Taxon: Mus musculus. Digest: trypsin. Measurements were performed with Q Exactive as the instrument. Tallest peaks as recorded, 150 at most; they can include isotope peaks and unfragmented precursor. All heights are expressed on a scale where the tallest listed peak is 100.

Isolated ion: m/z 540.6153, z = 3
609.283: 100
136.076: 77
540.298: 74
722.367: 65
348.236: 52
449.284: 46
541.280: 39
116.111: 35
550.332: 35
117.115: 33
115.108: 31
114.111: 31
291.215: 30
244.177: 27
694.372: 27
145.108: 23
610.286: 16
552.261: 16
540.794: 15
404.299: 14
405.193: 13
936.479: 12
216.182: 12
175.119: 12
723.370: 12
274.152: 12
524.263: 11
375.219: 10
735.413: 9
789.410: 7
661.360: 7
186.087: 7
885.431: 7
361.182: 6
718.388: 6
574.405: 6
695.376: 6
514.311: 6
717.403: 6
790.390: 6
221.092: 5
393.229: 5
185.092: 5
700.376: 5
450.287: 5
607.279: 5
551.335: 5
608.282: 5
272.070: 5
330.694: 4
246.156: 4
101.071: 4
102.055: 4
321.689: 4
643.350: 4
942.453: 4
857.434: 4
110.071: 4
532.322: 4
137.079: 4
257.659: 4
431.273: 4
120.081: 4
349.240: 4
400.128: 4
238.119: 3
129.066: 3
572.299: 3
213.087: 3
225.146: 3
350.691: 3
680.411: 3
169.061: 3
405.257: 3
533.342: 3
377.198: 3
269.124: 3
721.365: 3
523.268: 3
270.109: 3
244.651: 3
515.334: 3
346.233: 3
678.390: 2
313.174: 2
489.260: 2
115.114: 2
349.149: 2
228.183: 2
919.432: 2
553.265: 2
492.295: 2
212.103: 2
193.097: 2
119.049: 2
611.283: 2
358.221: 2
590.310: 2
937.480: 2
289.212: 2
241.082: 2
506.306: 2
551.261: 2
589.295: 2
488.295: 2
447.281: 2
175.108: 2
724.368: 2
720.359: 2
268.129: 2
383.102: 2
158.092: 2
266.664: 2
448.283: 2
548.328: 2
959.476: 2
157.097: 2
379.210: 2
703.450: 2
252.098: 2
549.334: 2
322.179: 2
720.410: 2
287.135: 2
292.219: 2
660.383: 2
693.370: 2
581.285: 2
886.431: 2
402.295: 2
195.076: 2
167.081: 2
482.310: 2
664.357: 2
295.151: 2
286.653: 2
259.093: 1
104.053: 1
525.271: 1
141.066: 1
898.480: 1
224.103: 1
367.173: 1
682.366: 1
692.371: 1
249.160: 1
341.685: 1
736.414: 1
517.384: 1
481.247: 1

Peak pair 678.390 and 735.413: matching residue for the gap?
A gap of 57.023 fits glycine (G), residue mass 57.021.

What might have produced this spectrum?
[iTRAQ4plex]-EMFGLYGQTTGK[iTRAQ4plex] (confident, 99%)

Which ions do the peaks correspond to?
291.215 y1+, 348.236 y2+, 449.284 y3+, 225.146 y3++, 550.332 y4+, 678.390 y5+, 735.413 y6+, 898.480 y7+, 274.152 b1+, 405.193 b2+, 552.261 b3+, 609.283 b4+, 722.367 b5+, 885.431 b6+, 942.453 b7+, 431.273 y3-H2O+, 532.322 y4-H2O+, 266.664 y4-H2O++, 660.383 y5-H2O+, 661.360 y5-NH3+, 330.694 y5-H2O++, 717.403 y6-H2O+, 718.388 y6-NH3+, 246.156 a1+, 377.198 a2+, 524.263 a3+, 581.285 a4+, 694.372 a5+, 857.434 a6+, 158.092 int. GQ-CO, 186.087 int. GQ, 193.097 int. YG-CO, 221.092 int. YG, 269.124 int. GQT-H2O, 287.135 int. GQT, 349.149 int. YGQ, 481.247 int. FGLY, 101.071 immonium Q, 102.055 immonium E, 104.053 immonium M, 120.081 immonium F, 136.076 immonium Y, 145.108 cleaved tag, 114.111 reporter ion, 115.108 reporter ion, 115.114 reporter ion, 116.111 reporter ion, 117.115 reporter ion, 137.079 immonium Y isotope, 292.219 y1+ isotope, 349.240 y2+ isotope, 450.287 y3+ isotope, 525.271 a3+ isotope, 551.335 y4+ isotope, 553.265 b3+ isotope, 610.286 b4+ isotope, 695.376 a5+ isotope, 723.370 b5+ isotope, 724.368 b5+ 2nd isotope, 736.414 y6+ isotope, 886.431 b6+ isotope

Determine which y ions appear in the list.
y1, y2, y3, y4, y5, y6 and y7.

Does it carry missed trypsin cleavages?
It has none.

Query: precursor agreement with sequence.
By calculation the m/z is 540.6162, which means an error of -1.7 ppm.